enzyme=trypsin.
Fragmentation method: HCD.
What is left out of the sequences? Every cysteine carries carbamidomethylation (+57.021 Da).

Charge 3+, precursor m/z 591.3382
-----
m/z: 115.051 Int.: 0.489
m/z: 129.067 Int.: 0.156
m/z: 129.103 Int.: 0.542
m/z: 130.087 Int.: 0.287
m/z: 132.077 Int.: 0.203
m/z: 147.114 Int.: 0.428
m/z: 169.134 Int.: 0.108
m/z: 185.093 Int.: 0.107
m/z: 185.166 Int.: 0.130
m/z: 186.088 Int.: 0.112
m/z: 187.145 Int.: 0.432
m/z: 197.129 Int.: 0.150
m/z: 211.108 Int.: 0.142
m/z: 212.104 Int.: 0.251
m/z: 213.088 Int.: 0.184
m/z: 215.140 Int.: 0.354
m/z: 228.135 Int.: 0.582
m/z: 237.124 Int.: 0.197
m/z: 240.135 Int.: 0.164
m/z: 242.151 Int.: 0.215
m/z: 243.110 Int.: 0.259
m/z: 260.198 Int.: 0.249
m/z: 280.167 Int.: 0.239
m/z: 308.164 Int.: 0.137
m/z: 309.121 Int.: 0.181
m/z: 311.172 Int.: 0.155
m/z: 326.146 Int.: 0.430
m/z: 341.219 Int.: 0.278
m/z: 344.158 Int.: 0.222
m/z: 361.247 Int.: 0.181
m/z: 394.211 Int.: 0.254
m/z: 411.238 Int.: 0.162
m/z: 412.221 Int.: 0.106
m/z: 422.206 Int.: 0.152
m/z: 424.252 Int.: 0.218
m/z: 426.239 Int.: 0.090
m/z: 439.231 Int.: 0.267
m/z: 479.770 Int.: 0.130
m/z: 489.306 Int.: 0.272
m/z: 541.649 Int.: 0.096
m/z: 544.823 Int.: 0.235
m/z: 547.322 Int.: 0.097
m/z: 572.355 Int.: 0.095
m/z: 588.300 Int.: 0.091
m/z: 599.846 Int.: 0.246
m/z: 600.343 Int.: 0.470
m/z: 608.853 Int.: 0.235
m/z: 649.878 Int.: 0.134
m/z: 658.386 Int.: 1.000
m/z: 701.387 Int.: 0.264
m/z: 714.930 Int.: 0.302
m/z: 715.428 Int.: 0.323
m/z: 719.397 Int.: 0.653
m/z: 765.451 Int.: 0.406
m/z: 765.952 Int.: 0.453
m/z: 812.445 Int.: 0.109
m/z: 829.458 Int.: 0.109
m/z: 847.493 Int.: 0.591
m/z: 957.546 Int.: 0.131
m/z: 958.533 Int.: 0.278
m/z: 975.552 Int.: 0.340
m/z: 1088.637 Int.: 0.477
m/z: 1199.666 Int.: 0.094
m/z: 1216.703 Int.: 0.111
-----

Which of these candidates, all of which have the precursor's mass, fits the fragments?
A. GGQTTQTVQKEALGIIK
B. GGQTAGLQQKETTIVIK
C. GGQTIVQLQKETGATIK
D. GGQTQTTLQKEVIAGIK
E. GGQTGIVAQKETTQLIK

C, which is GGQTIVQLQKETGATIK. Count the b and y ions that match: 8 for A, 7 for B, 18 for C, 7 for D and 10 for E.

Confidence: 0.99
Peak labels: y(12) 2+ 658.386 | y(7) 719.397 | y(8) 847.493 | internal-VQ 228.135 | y(1)-H2O 129.103 | b(2) 115.051 | y(10) 1088.637 | y(11)-NH3 2+ 600.343 | y(14) 2+ isotope 765.952 | internal-TI-CO 187.145 | b(4)-H2O 326.146 | y(1) 147.114 | y(14) 2+ 765.451 | internal-TI 215.140 | y(9) 975.552 | y(13) 2+ isotope 715.428 | y(13) 2+ 714.930 | y(1)-NH3 130.087 | internal-IVQ 341.219 | y(9)-NH3 958.533 | y(5) 489.306 | b(5)-H2O 439.231 | y(7)-H2O 701.387 | b(3) 243.110 | y(2) 260.198 | y(11)-H2O 2+ 599.846 | y(10) 2+ 544.823 | y(11) 2+ 608.853 | b(4) 344.158 | y(8) 2+ 424.252 | internal-QL 242.151 | y(3) 361.247 | internal-GA 129.067 | internal-TI-H2O 197.129 | y(12)-NH3 2+ 649.878 | y(9)-H2O 957.546 | y(9)-NH3 2+ 479.770 | internal-GQ 186.088 | y(11) 1216.703 | y(11)-NH3 1199.666